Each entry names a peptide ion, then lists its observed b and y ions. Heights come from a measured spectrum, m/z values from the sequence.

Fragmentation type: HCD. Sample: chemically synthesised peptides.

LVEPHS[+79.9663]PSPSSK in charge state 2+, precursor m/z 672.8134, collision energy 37
147.11	42	y1
213.16	83	b2
234.14	62	y2
321.18	16	y3
342.20	11	b3
418.23	75	y4
453.69	45	y8++
502.22	80	y9++
505.26	9	y5
602.31	100	y6
769.31	20	y7
1003.42	36	y9

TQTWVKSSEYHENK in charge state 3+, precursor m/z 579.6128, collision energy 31
147.11	6	y1
230.11	53	b2
261.16	17	y2
264.13	4	y4++
331.16	10	b3
345.66	8	y5++
390.20	7	y3
453.70	2	y7++
497.22	8	y8++
517.24	1	b4
527.26	13	y4
561.26	23	y9++
610.80	23	y10++
616.31	1	b5
674.32	2	b11++
690.32	14	y5
703.84	29	y11++
738.84	4	b12++
754.36	100	y12++
795.86	1	b13++
818.39	7	y13++
819.36	6	y6
831.44	1	b7
906.40	9	y7
993.43	30	y8
1121.52	18	y9
1220.59	9	y10

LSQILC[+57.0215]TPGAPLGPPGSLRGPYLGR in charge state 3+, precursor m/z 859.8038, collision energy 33
175.12	11	y1
201.12	5	b2
329.18	31	b3
442.27	15	b4
555.35	2	b5
605.34	3	y5
635.36	8	y12++
662.36	7	y6
663.87	7	y13++
715.38	2	b6
768.94	34	y15++
804.45	5	y16++
832.97	10	y17++
881.49	100	y18++
932.02	26	y19++
958.52	6	b19++
1012.03	53	y20++
1068.57	38	y21++
1125.11	13	y22++
1232.66	2	y24++
1269.71	1	y12
1536.86	2	y15

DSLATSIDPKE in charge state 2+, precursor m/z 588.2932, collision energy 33
148.06	2	y1
203.07	12	b2
276.16	12	y2
316.15	16	b3
373.21	100	y3
387.19	6	b4
488.24	10	y4
601.32	3	y5
688.35	9	y6
789.40	18	y7
860.44	16	y8
973.52	2	y9

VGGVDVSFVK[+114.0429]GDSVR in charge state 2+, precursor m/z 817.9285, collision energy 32
157.10	5	b2
175.12	7	y1
214.12	22	b3
274.19	2	y2
313.19	6	b4
361.22	15	y3
428.21	25	b5
437.74	2	y7++
476.25	3	y4
511.27	2	y8++
527.28	3	b6
533.27	29	y5
554.79	3	y9++
604.33	2	y10++
614.31	1	b7
661.84	2	y11++
711.37	2	y12++
761.38	3	b8
768.39	1	y14++
775.41	35	y6
874.47	28	y7
1021.54	36	y8
1102.59	1	b10
1108.57	100	y9
1207.64	22	y10
1322.67	42	y11

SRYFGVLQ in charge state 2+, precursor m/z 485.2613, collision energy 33
147.08	96	y1
244.14	5	b2
260.16	28	y2
407.20	3	b3
554.27	4	b4
611.29	33	b5
710.36	100	b6
823.45	47	b7

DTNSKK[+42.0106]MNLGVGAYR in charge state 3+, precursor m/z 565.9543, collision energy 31
175.12	8	y1
217.08	11	b2
283.16	2	y5++
338.18	3	y2
358.68	3	b6++
409.22	5	y3
418.16	2	b4
466.24	81	y4
481.22	4	b8++
537.77	10	b9++
565.31	38	y5
622.33	100	y6
639.85	7	y11++
683.37	10	y12++
716.36	10	b6
735.41	17	y7
740.39	12	y13++
847.40	8	b7
849.46	11	y8
961.44	16	b8
980.50	7	y9
1131.55	4	b10
1150.60	6	y10

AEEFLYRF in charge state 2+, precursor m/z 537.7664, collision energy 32
166.09	2	y1
201.09	65	b2
299.67	2	y4++
322.19	16	y2
330.13	19	b3
477.20	3	b4
485.25	55	y3
598.33	63	y4
745.40	70	y5
874.45	100	y6
909.45	2	b7
1003.49	6	y7

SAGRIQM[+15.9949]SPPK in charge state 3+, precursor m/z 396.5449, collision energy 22
159.08	11	b2
244.17	1	y2
307.17	1	b6++
341.22	4	y3
380.69	1	b7++
428.25	2	y4
515.28	100	y9++
550.80	23	y10++
575.29	2	y5